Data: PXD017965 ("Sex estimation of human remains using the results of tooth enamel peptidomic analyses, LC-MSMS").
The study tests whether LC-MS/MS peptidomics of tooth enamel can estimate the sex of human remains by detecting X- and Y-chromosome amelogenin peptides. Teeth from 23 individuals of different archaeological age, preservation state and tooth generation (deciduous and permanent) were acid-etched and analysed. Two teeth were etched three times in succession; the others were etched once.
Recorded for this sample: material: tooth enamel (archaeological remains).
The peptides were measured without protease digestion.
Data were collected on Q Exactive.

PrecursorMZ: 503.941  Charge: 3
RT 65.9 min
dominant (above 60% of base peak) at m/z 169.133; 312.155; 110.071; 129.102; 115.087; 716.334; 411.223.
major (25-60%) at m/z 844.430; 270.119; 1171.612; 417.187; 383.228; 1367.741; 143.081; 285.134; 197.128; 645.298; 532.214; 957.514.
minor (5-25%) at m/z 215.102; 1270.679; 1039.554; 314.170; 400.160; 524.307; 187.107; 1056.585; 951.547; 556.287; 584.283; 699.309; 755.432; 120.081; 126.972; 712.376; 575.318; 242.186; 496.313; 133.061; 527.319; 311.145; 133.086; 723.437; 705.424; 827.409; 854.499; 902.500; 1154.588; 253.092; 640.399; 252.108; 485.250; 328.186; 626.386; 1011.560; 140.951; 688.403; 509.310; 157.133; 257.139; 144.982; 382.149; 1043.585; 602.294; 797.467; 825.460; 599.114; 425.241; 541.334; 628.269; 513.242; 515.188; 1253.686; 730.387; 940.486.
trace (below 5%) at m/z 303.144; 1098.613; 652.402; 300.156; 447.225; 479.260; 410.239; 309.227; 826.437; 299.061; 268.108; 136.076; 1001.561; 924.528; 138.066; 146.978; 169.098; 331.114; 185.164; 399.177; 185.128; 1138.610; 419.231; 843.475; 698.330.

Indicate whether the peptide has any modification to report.
Negative.

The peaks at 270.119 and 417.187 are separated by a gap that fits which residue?
Spacing 147.068 -> phenylalanine (F), residue mass 147.068.

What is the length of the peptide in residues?
The peptide has 14 residues.

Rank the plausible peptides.
AAPVDVLKALDFHN
Confidence: almost certain, 99%

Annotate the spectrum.
ion	m/z
y1	133.061
y2	270.119
y3	417.187
y4	532.214
y5	645.298
y6	716.334
y7	844.430
y8	957.514
y8++	479.260
y9	1056.585
y10	1171.612
y11	1270.679
y12	1367.741
b2	143.081
y2-H2O	252.108
y2-NH3	253.092
y3-H2O	399.177
y3-NH3	400.160
y4-NH3	515.188
y5-NH3	628.269
y6-H2O	698.330
y6-NH3	699.309
y7-NH3	827.409
y8-NH3	940.486
y9-NH3	1039.554
y10-NH3	1154.588
a2	115.087
internal AL-CO	157.133
internal AP	169.098
internal PV-CO	169.133
internal AL	185.128
internal VD-CO	187.107
internal PV	197.128
internal VD	215.102
internal LK	242.186
internal FH-CO	257.139
internal FH	285.134
internal ALD	300.156
internal PVD	312.155
internal VDV	314.170
internal DVL	328.186
internal PVDV	411.223
internal ALDF	447.225
internal LDFH	513.242
internal PVDVL	524.307
internal PVDVLK	652.402
imm. H	110.071
imm. F	120.081

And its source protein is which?
Collagen alpha-1(XI) chain (COL11A1, P12107), residues 36 to 49.

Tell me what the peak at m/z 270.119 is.
At m/z 270.119 the ion is y2, which denotes the last 2 residues (HN), charge 1+.

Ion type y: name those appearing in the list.
y1, y2, y3, y4, y5, y6, y7, y8, y9, y10, y11 and y12.